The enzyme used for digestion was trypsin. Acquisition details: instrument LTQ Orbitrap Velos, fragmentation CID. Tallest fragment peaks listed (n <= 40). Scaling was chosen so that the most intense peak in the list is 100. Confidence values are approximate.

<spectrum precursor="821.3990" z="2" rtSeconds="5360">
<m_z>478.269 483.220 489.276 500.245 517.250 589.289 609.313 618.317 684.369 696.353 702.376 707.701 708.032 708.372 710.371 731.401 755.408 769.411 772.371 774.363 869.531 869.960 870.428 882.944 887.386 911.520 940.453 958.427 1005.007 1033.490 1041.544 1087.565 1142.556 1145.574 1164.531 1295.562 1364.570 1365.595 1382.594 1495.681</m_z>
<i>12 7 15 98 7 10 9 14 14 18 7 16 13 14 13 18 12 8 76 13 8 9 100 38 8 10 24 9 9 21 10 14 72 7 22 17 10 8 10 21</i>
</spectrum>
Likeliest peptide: RDLN(deam)ALADYMMSLK
Estimated probability: 99%
Chemical formula: C70H116N18O23S2
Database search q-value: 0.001
What each peak is: y4 (478.269); y5 (609.313); y6 (772.371); y7 (887.386); y8 (958.427); y10 (1142.556); b4 (500.245); b6 (684.369); b7 (755.408); b8 (870.428); b9 (1033.490); b9^2 (517.250); b10 (1164.531); b11 (1295.562); b12 (1382.594); b13 (1495.681); b4-NH3 (483.220); b12-H2O (1364.570); b12-NH3 (1365.595)